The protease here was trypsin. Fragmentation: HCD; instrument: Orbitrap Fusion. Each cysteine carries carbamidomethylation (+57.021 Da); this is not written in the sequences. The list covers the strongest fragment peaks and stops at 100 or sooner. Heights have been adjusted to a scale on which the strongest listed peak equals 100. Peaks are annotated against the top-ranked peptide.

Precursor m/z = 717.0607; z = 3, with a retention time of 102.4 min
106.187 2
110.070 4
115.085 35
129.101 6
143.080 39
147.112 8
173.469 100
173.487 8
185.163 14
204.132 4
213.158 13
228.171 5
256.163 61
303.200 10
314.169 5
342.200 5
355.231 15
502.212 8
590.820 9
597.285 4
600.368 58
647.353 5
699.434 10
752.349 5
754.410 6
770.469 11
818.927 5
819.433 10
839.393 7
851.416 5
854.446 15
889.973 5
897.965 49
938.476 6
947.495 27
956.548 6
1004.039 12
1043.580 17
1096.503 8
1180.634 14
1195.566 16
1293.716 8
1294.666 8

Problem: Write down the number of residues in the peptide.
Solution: 20 residues long.

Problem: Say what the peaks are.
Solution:
  256.16 b2
  600.37 y6
  897.97 y17²⁺
  143.08 b1
  115.09 a1
  947.50 y18²⁺
  1043.58 y10
  355.23 b3
  854.45 y16²⁺
  185.16 LV-CO internal
  1180.63 y11
  213.16 LV internal
  1004.04 y19²⁺
  770.47 y8
  699.43 y7
  303.20 y3
  590.82 y11²⁺
  147.11 y1
  1293.72 y12
  754.41 y14²⁺
  956.55 y9
  129.10 y1-H2O
  228.17 a2
  818.93 y15²⁺
  110.07 Imm-H

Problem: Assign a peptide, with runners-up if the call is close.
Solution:
1. (+43.01)-VLVSAEDVLHSWAVPSLGVK - 0.85

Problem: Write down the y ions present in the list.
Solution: y1, y3, y6, y7, y8, y9, y10, y11, y12, y14, y15, y16, y17, y18 and y19.

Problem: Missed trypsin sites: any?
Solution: No missed sites.

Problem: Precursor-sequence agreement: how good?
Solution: The theoretical m/z is 717.0599, which gives an error of +1.1 ppm.

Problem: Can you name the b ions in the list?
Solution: b1, b2 and b3.